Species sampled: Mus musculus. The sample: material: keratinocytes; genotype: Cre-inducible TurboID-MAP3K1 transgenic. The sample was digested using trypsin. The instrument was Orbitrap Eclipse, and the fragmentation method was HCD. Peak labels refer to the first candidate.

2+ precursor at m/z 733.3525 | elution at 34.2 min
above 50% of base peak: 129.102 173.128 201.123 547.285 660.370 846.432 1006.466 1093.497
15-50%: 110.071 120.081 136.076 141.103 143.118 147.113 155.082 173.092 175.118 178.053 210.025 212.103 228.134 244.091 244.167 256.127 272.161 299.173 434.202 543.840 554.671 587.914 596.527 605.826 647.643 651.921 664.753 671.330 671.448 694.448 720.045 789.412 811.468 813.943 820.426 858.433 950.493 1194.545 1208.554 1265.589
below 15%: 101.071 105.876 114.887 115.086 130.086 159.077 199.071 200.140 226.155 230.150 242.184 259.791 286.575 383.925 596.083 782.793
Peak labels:
175.118	y1+ +R
434.202	y3+ +SD(cam)
547.285	y4+ +L
660.370	y5+ +I
789.412	y6+ +E
846.432	y7+ +G
1006.466	y8+ +C(cam)
1093.497	y9+ +S
1194.545	y10+ +T
1265.589	y11+ +A
201.123	b2+ +SL
272.161	b3+ +A
173.128	a2+
244.167	a3+
155.082	AT-H2O internal
173.092	AT internal
Candidates, best first:
  SLATSC(cam)GEILSD(cam)R (0.75)
Measured neutral mass: 1464.690 Da